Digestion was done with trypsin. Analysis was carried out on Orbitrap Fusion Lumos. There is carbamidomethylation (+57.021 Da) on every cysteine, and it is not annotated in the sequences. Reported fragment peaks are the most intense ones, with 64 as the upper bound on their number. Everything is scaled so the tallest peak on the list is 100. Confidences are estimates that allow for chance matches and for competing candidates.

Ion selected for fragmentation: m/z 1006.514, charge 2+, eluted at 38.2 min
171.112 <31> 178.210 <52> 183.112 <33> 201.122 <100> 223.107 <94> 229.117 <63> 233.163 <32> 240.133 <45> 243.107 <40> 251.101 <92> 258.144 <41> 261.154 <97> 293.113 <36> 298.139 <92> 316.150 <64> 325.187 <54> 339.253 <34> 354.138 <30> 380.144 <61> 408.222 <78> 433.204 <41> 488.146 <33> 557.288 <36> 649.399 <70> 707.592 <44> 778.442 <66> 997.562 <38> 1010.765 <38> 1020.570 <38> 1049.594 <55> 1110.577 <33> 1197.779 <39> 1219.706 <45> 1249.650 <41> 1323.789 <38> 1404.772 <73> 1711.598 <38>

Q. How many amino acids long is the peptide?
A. 18 residues.

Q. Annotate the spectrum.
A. 171.11 [internal GL]; 201.12 [a2]; 223.11 [internal SY-CO]; 229.12 [b2]; 240.13 [internal EK-H2O]; 243.11 [internal GQG]; 251.10 [internal SY]; 258.14 [internal EK]; 261.15 [y2]; 293.11 [internal YE]; 298.14 [b3-H2O]; 316.15 [b3]; 380.14 [internal SYE]; 408.22 [y3]; 649.40 [y5]; 778.44 [y6]; 1049.59 [y9]; 1219.71 [y11]; 1404.77 [y13]

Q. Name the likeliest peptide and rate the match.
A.
#1 EVSYEGQGLTAVEKIFNK, 0.99